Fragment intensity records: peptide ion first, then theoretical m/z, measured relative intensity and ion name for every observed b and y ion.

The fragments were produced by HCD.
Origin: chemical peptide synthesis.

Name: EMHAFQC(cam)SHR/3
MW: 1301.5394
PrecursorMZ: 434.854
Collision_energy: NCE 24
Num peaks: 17
175.119 402 y1+
200.109 43 y3++
261.090 43 b2+
280.124 185 y4++
312.178 391 y2+
398.149 228 b3+
399.210 956 y3+
417.687 293 y6++
453.206 652 y7++
469.186 65 b4+
521.735 988 y8++
559.241 999 y4+
616.255 174 b5+
687.299 87 y5+
744.313 76 b6+
834.368 152 y6+
905.405 65 y7+

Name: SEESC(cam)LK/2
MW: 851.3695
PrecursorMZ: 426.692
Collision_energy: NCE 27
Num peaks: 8
147.113 70 y1+
217.082 420 b2+
260.197 80 y2+
346.124 20 b3+
420.228 70 y3+
507.260 290 y4+
636.302 999 y5+
765.345 90 y6+

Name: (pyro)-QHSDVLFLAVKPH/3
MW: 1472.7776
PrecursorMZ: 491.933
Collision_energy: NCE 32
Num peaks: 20
156.077 200 y1+
240.650 30 y4++
249.098 170 b2+
253.130 849 y2+
276.169 110 y5++
332.158 20 b6++
332.711 130 y6++
336.130 40 b3+
381.224 210 y3+
405.693 10 b7++
406.245 30 y7++
451.157 350 b4+
480.293 230 y4+
550.226 999 b5+
551.330 579 y5+
613.351 10 y11++
663.310 629 b6+
664.414 230 y6+
810.378 210 b7+
923.462 10 b8+

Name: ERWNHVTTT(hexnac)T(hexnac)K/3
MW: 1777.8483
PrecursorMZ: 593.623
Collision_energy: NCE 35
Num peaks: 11
147.113 490 y1+
286.151 270 b2+
362.170 689 b5++
411.704 500 b6++
462.228 430 b7++
512.752 180 b8++
586.273 450 b4+
723.332 999 b5+
822.401 919 b6+
923.448 260 b7+
1024.496 170 b8+

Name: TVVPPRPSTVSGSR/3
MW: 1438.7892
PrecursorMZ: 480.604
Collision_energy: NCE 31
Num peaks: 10
175.119 20 y1+
201.123 290 b2+
300.192 20 b3+
406.204 20 y4+
473.757 20 y9++
522.283 210 y10++
570.810 999 y11++
620.344 679 y12++
669.878 20 y13++
790.405 50 y8+

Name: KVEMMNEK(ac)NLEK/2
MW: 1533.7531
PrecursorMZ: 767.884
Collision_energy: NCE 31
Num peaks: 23
147.113 243 y1+
228.171 179 b2+
276.155 192 y2+
357.213 192 b3+
389.239 128 y3+
488.254 128 b4+
503.282 218 y4+
516.746 26 b8++
573.768 77 b9++
619.294 141 b5+
630.310 38 b10++
673.388 269 y5+
802.430 154 y6+
862.380 128 b7+
916.473 436 y7+
1032.485 179 b8+
1047.514 474 y8+
1146.528 243 b9+
1178.554 512 y9+
1259.612 128 b10+
1307.597 999 y10+
1388.655 128 b11+
1406.665 410 y11+

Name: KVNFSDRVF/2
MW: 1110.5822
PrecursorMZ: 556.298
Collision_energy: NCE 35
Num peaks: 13
166.086 530 y1+
228.171 122 b2+
342.214 41 b3+
421.256 245 y3+
424.225 122 b7++
473.759 143 b8++
489.282 20 b4+
536.283 61 y4+
623.315 265 y5+
770.383 285 y6+
847.442 20 b7+
884.426 999 y7+
983.495 469 y8+

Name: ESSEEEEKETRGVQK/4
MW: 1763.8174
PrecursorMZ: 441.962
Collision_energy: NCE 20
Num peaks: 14
147.113 10 y1+
217.082 50 b2+
315.854 10 y8+++
344.709 70 y6++
358.868 50 y9+++
401.882 110 y10+++
409.230 20 y7++
444.897 539 y11+++
487.911 320 y12+++
516.922 999 y13+++
537.799 20 y9++
545.932 160 y14+++
602.320 10 y10++
666.841 30 y11++

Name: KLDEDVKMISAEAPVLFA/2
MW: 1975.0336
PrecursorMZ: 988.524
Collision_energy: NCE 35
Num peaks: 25
237.123 999 y2+
242.186 203 b2+
350.207 362 y3+
357.213 362 b3+
486.256 217 b4+
536.789 43 b9++
546.329 666 y5+
580.305 58 b10++
601.283 594 b5+
615.824 72 b11++
617.366 116 y6+
680.345 174 b12++
700.351 782 b6+
715.863 623 b13++
764.390 840 b14++
810.421 29 y15++
813.924 376 b15++
828.446 347 b7+
870.466 87 b16++
959.487 275 b8+
1072.571 391 b9+
1159.603 101 b10+
1230.640 116 b11+
1359.682 116 b12+
1430.720 159 b13+

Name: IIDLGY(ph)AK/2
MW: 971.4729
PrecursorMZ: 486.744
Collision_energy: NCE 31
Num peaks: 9
147.113 60 y1+
218.150 60 y2+
227.175 180 b2+
342.202 150 b3+
461.180 70 y3+
518.201 350 y4+
631.285 320 y5+
746.312 999 y6+
859.396 210 y7+

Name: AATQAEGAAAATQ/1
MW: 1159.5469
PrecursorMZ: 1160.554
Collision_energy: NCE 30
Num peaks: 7
372.188 470 b4+
443.225 599 b5+
572.267 390 b6+
629.289 400 b7+
700.326 949 b8+
771.363 999 b9+
842.400 549 b10+

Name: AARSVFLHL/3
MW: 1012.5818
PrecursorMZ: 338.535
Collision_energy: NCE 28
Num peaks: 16
132.102 50 y1+
143.081 60 b2+
150.095 20 b3++
193.611 40 b4++
265.160 60 y4++
269.161 999 y2+
299.183 110 b3+
382.245 270 y3+
386.215 170 b4+
436.261 60 y7++
471.780 440 y8++
485.283 280 b5+
529.313 280 y4+
632.352 50 b6+
715.414 10 y6+
745.436 40 b7+

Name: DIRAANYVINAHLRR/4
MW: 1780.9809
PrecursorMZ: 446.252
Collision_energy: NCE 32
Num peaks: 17
175.119 80 y1+
229.118 10 b2+
291.185 20 y4++
321.172 10 b6++
326.704 40 y5++
383.725 220 y6++
385.219 20 b3+
402.704 20 b7++
440.267 999 y7++
456.257 30 b4+
489.801 310 y8++
518.631 50 y13+++
527.294 60 b5+
571.333 70 y9++
628.355 20 y10++
641.337 150 b6+
804.400 70 b7+